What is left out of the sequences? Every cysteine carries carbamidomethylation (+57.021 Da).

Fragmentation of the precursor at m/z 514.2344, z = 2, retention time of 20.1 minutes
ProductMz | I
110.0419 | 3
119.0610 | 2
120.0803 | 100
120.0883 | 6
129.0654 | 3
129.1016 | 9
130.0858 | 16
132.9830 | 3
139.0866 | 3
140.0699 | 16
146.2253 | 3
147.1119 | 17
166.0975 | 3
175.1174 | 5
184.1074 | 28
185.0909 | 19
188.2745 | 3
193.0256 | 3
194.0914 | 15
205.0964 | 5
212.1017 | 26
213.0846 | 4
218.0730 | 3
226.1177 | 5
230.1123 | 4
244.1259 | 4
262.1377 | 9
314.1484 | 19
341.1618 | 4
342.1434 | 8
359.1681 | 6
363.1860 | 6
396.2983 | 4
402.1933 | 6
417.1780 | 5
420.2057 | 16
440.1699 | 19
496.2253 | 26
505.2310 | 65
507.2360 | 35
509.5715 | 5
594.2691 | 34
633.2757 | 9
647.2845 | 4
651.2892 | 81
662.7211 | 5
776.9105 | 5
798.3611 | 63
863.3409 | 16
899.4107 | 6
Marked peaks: 147.1119 [y1]; 262.1377 [y2]; 363.1860 [y3]; 420.2057 [y4]; 507.2360 [y5]; 594.2691 [y6]; 651.2892 [y7]; 798.3611 [y8]; 899.4107 [y9]; 230.1123 [b2]; 129.1016 [y1-H2O]; 130.0858 [y1-NH3]; 244.1259 [y2-H2O]; 402.1933 [y4-H2O]; 633.2757 [y7-H2O]; 212.1017 [b2-H2O]; 213.0846 [b2-NH3]; 359.1681 [b3-H2O]; 417.1780 [b4-NH3]; 863.3409 [b9-H2O]; 505.2310 [parent-H2O^2+]; 205.0964 [int FG]; 120.0803 [imm F]
Best candidate: QTFGSSGTDK
Conf.: secure
Alternative assignments: none close
Mods: none; Elemental formula: C42H66N12O18; Mass error: -7.3 ppm; Intensity explained: 71%; Organism: Homo sapiens

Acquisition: Sampled organism(s): Homo sapiens. The digesting enzyme was trypsin. MS2 fragmentation method: HCD.